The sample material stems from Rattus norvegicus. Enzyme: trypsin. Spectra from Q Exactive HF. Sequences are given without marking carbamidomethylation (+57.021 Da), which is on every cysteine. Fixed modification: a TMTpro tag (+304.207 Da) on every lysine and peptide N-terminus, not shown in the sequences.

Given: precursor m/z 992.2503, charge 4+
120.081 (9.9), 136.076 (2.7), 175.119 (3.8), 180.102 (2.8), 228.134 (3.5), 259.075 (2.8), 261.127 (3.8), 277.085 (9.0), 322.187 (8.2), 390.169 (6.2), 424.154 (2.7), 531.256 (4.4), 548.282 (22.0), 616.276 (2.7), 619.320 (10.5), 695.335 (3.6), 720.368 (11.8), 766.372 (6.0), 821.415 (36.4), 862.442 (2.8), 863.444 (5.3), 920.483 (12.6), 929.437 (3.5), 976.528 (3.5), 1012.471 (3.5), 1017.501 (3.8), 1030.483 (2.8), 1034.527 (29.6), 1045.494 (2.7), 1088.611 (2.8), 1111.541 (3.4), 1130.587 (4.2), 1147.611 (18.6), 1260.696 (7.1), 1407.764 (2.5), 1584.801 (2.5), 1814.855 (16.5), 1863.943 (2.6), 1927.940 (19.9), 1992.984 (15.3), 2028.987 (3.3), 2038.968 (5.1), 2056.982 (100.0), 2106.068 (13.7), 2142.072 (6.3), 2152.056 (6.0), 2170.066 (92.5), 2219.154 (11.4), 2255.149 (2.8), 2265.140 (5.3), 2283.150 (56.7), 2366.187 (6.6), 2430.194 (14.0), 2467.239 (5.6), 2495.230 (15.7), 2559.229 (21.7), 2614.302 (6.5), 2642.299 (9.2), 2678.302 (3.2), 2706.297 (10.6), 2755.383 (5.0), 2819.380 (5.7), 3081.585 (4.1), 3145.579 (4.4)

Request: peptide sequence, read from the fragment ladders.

Since the precursor at m/z 992.2503 has charge 4+, its neutral mass is 3964.972 Da.

In the y series, reading runs from the C-terminus and begins at water plus a proton (19.018):
y1 175.119: +156.101 = R
y2 322.187: +147.068 = F
y4 548.282: +226.095 = maybe E + P; order not shown
y5 619.320: +71.038 = A
y6 720.368: +101.048 = T
y7 821.415: +101.047 = T
y8 920.483: +99.068 = V
y9 1034.527: +114.044 = N
y10 1147.611: +113.084 = L/I
y11 1260.696: +113.085 = L/I
y12 1407.764: +147.068 = F
Taking the last y ion from MH+ leaves 2558.22 = an open gap

b series, reading in from the N-terminus, initial value a proton (1.007):
b ion 695.335: +694.328 = an open gap
b ion 766.372: +71.037 = A
b ion 929.437: +163.065 = Y
b ion 1030.483: +101.046 = T
b ion 1584.801: +554.318 = an open gap
b ion 1814.855: +230.054 = tentatively D + D
b ion 1927.940: +113.085 = L/I
b ion 2056.982: +129.042 = E
b ion 2170.066: +113.084 = L/I
b ion 2283.150: +113.084 = L/I
b ion 2430.194: +147.044 = M(+15.99)
b ion 2559.229: +129.035 = E
b ion 2706.297: +147.068 = F
b ion 2819.380: +113.083 = L/I
b ion 3145.579: +326.199 = an open gap

These steps get as far as <gap 694.328>AYT<gap 554.318><gap 230.054>LELLM[Oxidation]EFLLNVTTA<gap 226.095>FR, leaving the gaps open. L stands for leucine or isoleucine, which have the same mass.

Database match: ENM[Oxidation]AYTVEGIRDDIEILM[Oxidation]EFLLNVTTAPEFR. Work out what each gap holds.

[TMTpro]-ENM[Oxidation] accounts for the 694.328 gap (calc. 694.328).
VEGIR accounts for the 554.318 gap (calc. 554.318).
DD accounts for the 230.054 gap (calc. 230.054).
PE accounts for the 226.095 gap (calc. 226.095).
Peptide mass: 3964.976 Da (calculated).

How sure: very high, 99%
Interpreted peaks:
| m/z | ion |
|---|---|
| 120.08 | imm(F) |
| 136.08 | imm(Y) |
| 175.12 | y(1)+ |
| 228.13 | internal LN |
| 259.08 | internal M[Oxidation]E-H2O |
| 261.13 | internal LM[Oxidation] |
| 277.09 | internal M[Oxidation]E |
| 322.19 | y(2)+ |
| 390.17 | internal LM[Oxidation]E |
| 424.15 | internal M[Oxidation]EF |
| 531.26 | y(4)-NH3+ |
| 548.28 | y(4)+ |
| 619.32 | y(5)+ |
| 695.34 | b(3)+ |
| 720.37 | y(6)+ |
| 766.37 | b(4)+ |
| 821.42 | y(7)+ |
| 920.48 | y(8)+ |
| 929.44 | b(5)+ |
| 1012.47 | b(6)-H2O+ |
| 1017.50 | y(9)-NH3+ |
| 1030.48 | b(6)+ |
| 1034.53 | y(9)+ |
| 1111.54 | b(7)-H2O+ |
| 1130.59 | y(10)-NH3+ |
| 1147.61 | y(10)+ |
| 1260.70 | y(11)+ |
| 1407.76 | y(12)+ |
| 1584.80 | b(11)+ |
| 1814.86 | b(13)+ |
| 1863.94 | b(14)-CH4SO+ |
| 1927.94 | b(14)+ |
| 1992.98 | b(15)-CH4SO+ |
| 2028.99 | a(15)+ |
| 2038.97 | b(15)-H2O+ |
| 2056.98 | b(15)+ |
| 2106.07 | b(16)-CH4SO+ |
| 2142.07 | a(16)+ |
| 2152.06 | b(16)-H2O+ |
| 2170.07 | b(16)+ |
| 2219.15 | b(17)-CH4SO+ |
| 2255.15 | a(17)+ |
| 2265.14 | b(17)-H2O+ |
| 2283.15 | b(17)+ |
| 2366.19 | b(18)-CH4SO+ |
| 2430.19 | b(18)+ |
| 2495.23 | b(19)-CH4SO+ |
| 2559.23 | b(19)+ |
| 2642.30 | b(20)-CH4SO+ |
| 2678.30 | a(20)+ |
| 2706.30 | b(20)+ |
| 2755.38 | b(21)-CH4SO+ |
| 2819.38 | b(21)+ |
| 3081.59 | b(24)-CH4SO+ |
| 3145.58 | b(24)+ |